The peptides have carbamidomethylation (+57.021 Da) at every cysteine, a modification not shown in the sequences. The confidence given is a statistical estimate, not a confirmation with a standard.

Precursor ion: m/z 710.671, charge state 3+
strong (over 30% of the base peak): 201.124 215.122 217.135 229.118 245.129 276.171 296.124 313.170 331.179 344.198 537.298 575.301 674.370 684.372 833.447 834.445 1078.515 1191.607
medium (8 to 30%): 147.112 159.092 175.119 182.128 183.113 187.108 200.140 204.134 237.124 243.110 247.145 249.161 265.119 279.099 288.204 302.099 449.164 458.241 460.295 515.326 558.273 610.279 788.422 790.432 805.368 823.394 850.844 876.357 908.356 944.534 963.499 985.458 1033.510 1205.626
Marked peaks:
ion	m/z
b2-18	182.128
b2-17	183.113
b2	200.140
y2-17	279.099
y2	296.124
int(DDA)	302.099
b3-18	313.170
b3	331.179
int(PFV)	344.198
int(DDAF)	449.164
int(PFVN)	458.241
int(AFKI)	460.295
y4	537.298
b5-17	558.273
b5	575.301
b6	674.370
y5	684.372
y8	985.458
Putative peptide: KAMPFVNQNDDDAFKIYN
Probability correct: 99%
Modifications: none | Elemental formula: C95H140N24O30S | Calculated monoisotopic mass: 2128.9888 Da | Backbone bonds with an ion: 8 of 17 | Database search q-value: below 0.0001 | Protein match: Ketol-acid reductoisomerase (NADP(+)) (ilvC, Q8DW43) | Position in protein: 323-340 | Taxon: Streptococcus mutans | Neutral mass: 2128.991 Da | Order not shown by the fragments: K1-A2, P4-F5, N7-D10, D11-A13, K15-I16, Y17-N18

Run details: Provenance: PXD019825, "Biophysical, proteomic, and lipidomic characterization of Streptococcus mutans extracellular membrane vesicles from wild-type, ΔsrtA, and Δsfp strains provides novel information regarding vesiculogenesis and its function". Taxonomy: Streptococcus mutans serotype C. Experimental condition: material: cytoplasmic membrane; medium: Terleckyj defined medium; genotype: srtA deletion. Protein cleavage by trypsin. Data acquired on Q Exactive HF.